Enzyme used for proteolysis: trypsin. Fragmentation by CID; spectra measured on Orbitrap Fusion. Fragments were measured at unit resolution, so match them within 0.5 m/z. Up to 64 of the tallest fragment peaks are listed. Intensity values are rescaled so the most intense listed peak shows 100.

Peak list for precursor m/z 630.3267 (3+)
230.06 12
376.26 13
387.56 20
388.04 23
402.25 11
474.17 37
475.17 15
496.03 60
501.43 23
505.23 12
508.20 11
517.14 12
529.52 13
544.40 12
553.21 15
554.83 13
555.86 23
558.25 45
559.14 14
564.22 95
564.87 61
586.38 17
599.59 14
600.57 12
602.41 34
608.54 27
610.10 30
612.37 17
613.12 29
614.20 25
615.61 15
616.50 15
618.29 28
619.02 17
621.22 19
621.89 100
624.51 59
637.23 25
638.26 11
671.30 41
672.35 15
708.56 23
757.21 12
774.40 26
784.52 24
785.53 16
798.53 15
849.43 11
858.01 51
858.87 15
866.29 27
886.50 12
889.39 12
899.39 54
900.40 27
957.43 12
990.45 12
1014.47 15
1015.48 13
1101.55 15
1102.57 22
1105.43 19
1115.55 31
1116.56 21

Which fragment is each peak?
y4 474.17; y5 +Y 637.23; y6 +H 774.40; y7 +D 889.39; y8 +T 990.45; y8(2+) 496.03; y9 +D 1105.43; y9(2+) 553.21; b4 671.30; b6 +LD 899.39; b8 +TD 1115.55; b10(2+) +HY 708.56; b13(2+) +GLE 858.01; b3 or b8(2+) 558.25; b12-18(2+) or b5 784.52; precursor-18(3+) 624.51; y4 13C 475.17; y5 13C 638.26; b4 13C 672.35; b6 13C 900.40; b8 13C 1116.56

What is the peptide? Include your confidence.
(+229.16)-AQEILDTDHYGLER
Posterior probability: 99%